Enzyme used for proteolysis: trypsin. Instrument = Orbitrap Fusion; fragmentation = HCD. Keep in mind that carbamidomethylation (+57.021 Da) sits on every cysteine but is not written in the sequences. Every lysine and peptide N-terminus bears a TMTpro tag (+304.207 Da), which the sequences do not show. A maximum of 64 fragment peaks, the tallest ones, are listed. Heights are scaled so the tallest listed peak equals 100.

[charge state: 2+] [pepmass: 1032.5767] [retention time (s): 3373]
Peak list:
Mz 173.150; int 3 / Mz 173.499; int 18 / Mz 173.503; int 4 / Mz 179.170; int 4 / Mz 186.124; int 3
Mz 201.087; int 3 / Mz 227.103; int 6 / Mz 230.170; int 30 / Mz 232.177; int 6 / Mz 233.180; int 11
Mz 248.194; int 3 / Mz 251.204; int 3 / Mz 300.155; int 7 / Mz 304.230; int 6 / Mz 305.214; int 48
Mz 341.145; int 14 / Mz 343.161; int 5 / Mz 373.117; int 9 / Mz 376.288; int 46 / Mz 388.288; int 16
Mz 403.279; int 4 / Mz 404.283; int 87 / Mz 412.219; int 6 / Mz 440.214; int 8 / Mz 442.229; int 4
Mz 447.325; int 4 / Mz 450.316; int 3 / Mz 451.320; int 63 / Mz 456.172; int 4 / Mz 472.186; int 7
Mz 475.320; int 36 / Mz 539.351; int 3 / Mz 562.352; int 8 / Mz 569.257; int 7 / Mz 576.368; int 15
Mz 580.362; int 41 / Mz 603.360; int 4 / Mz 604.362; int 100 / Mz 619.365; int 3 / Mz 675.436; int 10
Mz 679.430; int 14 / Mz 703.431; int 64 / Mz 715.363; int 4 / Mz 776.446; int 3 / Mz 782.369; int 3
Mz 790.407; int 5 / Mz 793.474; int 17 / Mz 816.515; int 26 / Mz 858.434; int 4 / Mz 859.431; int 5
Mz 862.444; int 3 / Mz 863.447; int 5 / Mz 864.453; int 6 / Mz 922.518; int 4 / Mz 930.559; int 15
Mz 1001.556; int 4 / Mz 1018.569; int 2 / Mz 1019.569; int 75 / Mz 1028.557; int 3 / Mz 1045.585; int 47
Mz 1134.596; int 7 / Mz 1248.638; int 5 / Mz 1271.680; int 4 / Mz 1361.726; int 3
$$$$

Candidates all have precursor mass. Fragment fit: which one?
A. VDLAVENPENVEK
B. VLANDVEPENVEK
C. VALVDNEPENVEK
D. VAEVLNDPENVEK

It is D, VAEVLNDPENVEK. Count of matched b and y ions: 11 for A, 9 for B, 10 for C and 17 for D.

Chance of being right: 99%
Peak annotations: y1 = 451.320, y2 = 580.362, y3 = 679.430, y4 = 793.474, y5 = 922.518, y6 = 1019.569, y7 = 1134.596, y8 = 1248.638, y9 = 1361.726, b1 = 404.283, b2 = 475.320, b3 = 604.362, b4 = 703.431, b5 = 816.515, b6 = 930.559, b7 = 1045.585, b9 = 1271.680, y2-H2O = 562.352, y4-NH3 = 776.446, y6-H2O = 1001.556, b7-NH3 = 1028.557, a1 = 376.288, a2 = 447.325, a3 = 576.368, a4 = 675.436, int AE = 201.087, int PE = 227.103, int AEV = 300.155, int PEN = 341.145, int LND = 343.161, int LNDP = 440.214, int VLND = 442.229, int NDPE = 456.172, int PENVE = 569.257, whole tag = 305.214